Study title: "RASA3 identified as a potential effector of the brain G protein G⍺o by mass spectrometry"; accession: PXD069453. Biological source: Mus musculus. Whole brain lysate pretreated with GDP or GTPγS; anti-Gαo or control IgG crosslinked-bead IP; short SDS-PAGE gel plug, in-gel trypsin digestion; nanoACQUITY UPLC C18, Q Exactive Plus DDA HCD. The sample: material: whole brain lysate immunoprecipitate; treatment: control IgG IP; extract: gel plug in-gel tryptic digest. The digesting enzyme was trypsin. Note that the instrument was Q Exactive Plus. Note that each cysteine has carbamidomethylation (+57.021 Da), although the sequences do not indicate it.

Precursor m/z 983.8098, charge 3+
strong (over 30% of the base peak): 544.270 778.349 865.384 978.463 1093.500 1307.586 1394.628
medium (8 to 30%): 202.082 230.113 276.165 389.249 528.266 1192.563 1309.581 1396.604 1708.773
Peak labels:
202.082  internal-SN
230.113  b2
276.165  y2
389.249  y3
528.266  internal-PTSLE
544.270  b5
778.349  y6
865.384  y7
978.463  y8
1093.500  y9
1192.563  y10
1307.586  y11
1394.628  y12
1708.773  y15
Peptide: TQSNLPTSLEGLSNLSDVDLSCNDLTR (highly likely, 90%)
Mods: only the fixed ones; Elemental formula: C120H201N35O49S; Calculated mass: 2948.4033 Da; Explained intensity: 96%; Protein: Protein flightless-1 homolog (Flii, Q9JJ28); Measured neutral mass: 2948.408 Da